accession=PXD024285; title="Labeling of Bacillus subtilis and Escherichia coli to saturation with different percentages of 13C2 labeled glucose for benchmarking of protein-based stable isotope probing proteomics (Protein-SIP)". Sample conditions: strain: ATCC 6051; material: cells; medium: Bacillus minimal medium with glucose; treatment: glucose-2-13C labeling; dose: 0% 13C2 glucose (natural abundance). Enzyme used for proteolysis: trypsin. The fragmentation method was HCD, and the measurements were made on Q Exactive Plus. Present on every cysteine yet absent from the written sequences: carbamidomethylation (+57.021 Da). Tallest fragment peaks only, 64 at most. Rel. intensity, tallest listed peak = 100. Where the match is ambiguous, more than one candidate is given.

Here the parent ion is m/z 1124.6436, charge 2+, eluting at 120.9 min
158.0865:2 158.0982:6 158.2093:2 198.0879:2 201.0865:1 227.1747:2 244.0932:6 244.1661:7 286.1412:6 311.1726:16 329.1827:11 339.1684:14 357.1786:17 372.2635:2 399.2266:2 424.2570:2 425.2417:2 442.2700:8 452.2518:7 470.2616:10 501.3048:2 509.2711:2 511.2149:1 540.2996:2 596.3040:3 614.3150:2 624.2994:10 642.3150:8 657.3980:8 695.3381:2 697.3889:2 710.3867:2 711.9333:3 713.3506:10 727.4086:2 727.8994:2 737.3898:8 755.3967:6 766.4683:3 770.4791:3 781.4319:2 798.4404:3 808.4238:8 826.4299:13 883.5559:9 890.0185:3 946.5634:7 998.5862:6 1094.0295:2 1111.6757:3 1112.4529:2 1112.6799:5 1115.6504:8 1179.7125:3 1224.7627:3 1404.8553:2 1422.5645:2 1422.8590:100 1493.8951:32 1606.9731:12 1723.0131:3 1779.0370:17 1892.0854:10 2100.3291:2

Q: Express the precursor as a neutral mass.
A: That works out to 2247.273 Da: (m/z − 1.00728) × 2.

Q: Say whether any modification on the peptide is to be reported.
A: No modifications to list.

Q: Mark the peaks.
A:
m/z 227.1747: IL internal
m/z 244.0932: b3
m/z 244.1661: y2
m/z 286.1412: LGD internal
m/z 329.1827: a4
m/z 339.1684: b4-H2O
m/z 357.1786: b4
m/z 372.2635: y3
m/z 399.2266: ILGD internal
m/z 442.2700: a5
m/z 452.2518: b5-H2O
m/z 470.2616: b5
m/z 501.3048: y4
m/z 509.2711: b6-H2O
m/z 614.3150: a7
m/z 624.2994: b7-H2O
m/z 642.3150: b7
m/z 657.3980: y6
m/z 711.9333: y13^2
m/z 737.3898: b8-H2O
m/z 755.3967: b8
m/z 770.4791: y7
m/z 798.4404: a9
m/z 808.4238: b9-H2O
m/z 826.4299: b9
m/z 883.5559: y8
m/z 890.0185: y17^2
m/z 946.5634: y18^2
m/z 998.5862: y9
m/z 1111.6757: y10
m/z 1115.6504: p-H2O^2
m/z 1224.7627: y11
m/z 1404.8553: y13-H2O
m/z 1422.8590: y13
m/z 1493.8951: y14
m/z 1606.9731: y15
m/z 1779.0370: y17
m/z 1892.0854: y18

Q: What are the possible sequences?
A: EGGILGDLAPTLLDLLGVEKPK
P(correct): 0.99

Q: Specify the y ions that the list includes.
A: y2, y3, y4, y6, y7, y8, y9, y10, y11, y13, y14, y15, y17 and y18.

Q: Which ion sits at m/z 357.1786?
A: The ion at m/z 357.1786 is b4, corresponding to the first 4 residues (EGGI), charge 1+.

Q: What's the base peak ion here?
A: Peak at m/z 1422.8590, assigned y13: the last 13 residues (PTLLDLLGVEKPK), charge 1+.

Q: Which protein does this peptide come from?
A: 2,3-bisphosphoglycerate-independent phosphoglycerate mutase (gpmI, P39773, Bacillus subtilis), residues 480 to 501.